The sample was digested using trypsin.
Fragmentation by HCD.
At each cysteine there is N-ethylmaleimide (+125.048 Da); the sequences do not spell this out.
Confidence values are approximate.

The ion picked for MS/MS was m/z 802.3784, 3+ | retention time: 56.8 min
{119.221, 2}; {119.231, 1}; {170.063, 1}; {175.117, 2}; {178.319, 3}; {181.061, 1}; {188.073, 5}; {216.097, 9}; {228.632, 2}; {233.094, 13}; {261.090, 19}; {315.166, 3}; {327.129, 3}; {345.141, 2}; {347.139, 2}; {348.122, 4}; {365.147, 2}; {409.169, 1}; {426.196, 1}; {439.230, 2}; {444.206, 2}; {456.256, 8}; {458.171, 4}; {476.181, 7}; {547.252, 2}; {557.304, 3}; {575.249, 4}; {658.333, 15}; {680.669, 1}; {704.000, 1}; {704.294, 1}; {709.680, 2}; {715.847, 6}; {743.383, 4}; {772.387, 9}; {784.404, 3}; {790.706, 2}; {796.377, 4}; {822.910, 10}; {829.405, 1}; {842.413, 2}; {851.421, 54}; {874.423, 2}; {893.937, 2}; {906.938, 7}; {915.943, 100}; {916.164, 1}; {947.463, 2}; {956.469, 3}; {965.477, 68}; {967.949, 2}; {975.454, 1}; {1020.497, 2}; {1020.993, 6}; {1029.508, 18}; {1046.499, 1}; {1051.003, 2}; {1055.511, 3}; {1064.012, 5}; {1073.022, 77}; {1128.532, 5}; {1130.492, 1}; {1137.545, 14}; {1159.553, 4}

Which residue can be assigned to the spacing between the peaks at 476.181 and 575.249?
The interval measures 99.068 and matches valine (V), residue mass 99.068.

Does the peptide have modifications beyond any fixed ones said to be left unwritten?
Modifications to report: none.

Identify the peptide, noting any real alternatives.
MESQVEGTLDRPSTMWTPPSR
Certainty: very strong

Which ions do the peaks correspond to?
y1 175.117, internal SQ 216.097, y4++ 228.632, a2 233.094, b2 261.090, internal SQV 315.166, internal ESQ-H2O 327.129, internal ESQ 345.141, b3 348.122, y4-NH3 439.230, internal ESQV 444.206, y4 456.256, b4-H2O 458.171, b4 476.181, a5 547.252, y5 557.304, b5 575.249, y11++ 658.333, b6 704.294, y6 743.383, y13++ 772.387, parent-H2O+++ 796.377, y14++ 822.910, y15-H2O++ 842.413, y15++ 851.421, y7 874.423, y16-H2O++ 906.938, y16++ 915.943, y17-H2O++ 956.469, y17++ 965.477, y18-H2O++ 1020.497, y18-NH3++ 1020.993, y18++ 1029.508, y19-H2O++ 1064.012, y19++ 1073.022, y20-H2O++ 1128.532, y20++ 1137.545, y10 1159.553